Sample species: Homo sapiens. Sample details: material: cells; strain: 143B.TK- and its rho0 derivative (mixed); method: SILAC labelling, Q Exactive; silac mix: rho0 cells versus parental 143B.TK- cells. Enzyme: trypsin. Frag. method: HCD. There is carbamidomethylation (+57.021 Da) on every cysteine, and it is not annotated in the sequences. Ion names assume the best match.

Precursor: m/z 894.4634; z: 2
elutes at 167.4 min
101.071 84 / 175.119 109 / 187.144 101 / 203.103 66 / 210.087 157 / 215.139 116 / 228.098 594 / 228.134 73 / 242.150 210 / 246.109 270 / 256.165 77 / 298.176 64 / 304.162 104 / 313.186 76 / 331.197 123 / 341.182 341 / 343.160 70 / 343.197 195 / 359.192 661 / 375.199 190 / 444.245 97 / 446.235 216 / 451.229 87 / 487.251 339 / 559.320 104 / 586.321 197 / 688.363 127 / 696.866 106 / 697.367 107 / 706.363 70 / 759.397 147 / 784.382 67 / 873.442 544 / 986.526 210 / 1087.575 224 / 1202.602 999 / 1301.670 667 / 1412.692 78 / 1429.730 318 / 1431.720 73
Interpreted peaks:
175.119  y1+
304.162  y2+
375.199  y3+
446.235  y4+
559.320  y5+
688.363  y6+
759.397  y7+
873.442  y8+
986.526  y9+
1087.575  y10+
1202.602  y11+
1301.670  y12+
1429.730  y13+
246.109  b2+
359.192  b3+
487.251  b4+
586.321  b5+
1412.692  y13-NH3+
706.363  y13-H2O++
228.098  b2-H2O+
341.182  b3-H2O+
784.382  b7-H2O+
331.197  a3+
187.144  internal TL-CO
215.139  internal TL
228.134  internal QV
242.150  internal LQ
256.165  internal LAA
343.160  internal QVD
343.197  internal TLQ
101.071  Imm-Q
Assignment: [Carbamyl]-TTLQVDTLNAELAAER
Posterior probability: 0.99
Modified residues: carbamylation on the N-terminus
Elemental formula: C74H126N22O29
Monoisotopic mass: 1786.9061 Da
Precursor error: +3.4 ppm
Cleavages seen: 14 of 15
Residues whose order the peaks leave open: T1-T2